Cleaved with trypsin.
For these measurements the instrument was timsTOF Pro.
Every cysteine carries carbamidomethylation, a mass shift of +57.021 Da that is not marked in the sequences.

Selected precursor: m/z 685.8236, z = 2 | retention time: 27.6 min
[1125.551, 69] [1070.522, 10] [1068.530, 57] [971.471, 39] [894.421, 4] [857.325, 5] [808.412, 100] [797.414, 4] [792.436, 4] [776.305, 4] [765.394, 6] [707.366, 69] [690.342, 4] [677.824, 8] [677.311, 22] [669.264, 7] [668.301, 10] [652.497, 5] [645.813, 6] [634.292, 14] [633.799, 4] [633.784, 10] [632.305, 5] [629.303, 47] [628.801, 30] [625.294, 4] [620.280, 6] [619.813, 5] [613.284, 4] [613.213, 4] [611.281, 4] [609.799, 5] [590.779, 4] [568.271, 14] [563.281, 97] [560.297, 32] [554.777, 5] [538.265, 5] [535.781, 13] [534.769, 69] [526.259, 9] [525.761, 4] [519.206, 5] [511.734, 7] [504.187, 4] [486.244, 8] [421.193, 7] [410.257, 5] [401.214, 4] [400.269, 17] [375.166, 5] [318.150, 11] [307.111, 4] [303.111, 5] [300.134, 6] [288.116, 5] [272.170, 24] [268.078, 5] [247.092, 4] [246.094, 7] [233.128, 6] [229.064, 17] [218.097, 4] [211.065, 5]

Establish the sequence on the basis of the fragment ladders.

Precursor m/z 685.8236 at 2+ works out to 1369.633 Da neutral mass.

y-ion series, C-terminus onward, starting at 19.018 (water plus a proton):
y2 272.170: +253.152 = a gap that may be P + R (this step gives no order)
y3 400.269: +128.099 = K
y4 560.297: +160.028 = C(+57.02)
y5 707.366: +147.069 = F
y6 808.412: +101.046 = T
y7 971.471: +163.059 = Y
y8 1068.530: +97.059 = P
y9 1125.551: +57.021 = G
The gap from the last y ion to the whole peptide (MH+) is 245.09, which corresponds to a gap that may be M + N (this step gives no order)

b-ion ladder, read starting at the N-terminus, from a single proton (1.007):
b2 246.094: +245.087 = a gap that may be M + N (this step gives no order)
b3 303.111: +57.017 = G

These steps get as far as [gap 245.087]GPYTFCK[gap 253.152], leaving the gaps open.

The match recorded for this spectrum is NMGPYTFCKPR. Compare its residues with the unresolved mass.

245.087: NM, 245.083 by calculation
253.152: PR, 253.154 by calculation
The peptide's calculated mass is 1369.627 Da.

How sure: 99%
Assignments:
  272.170 y2
  400.269 y3
  560.297 y4
  707.366 y5
  808.412 y6
  971.471 y7
  486.244 y7^2
  1068.530 y8
  534.769 y8^2
  1125.551 y9
  563.281 y9^2
  628.801 y10^2
  246.094 b2
  303.111 b3
  690.342 y5-NH3
  525.761 y8-H2O^2
  526.259 y8-NH3^2
  620.280 y10-NH3^2
  229.064 b2-NH3
  218.097 a2
  677.311 p-NH3^2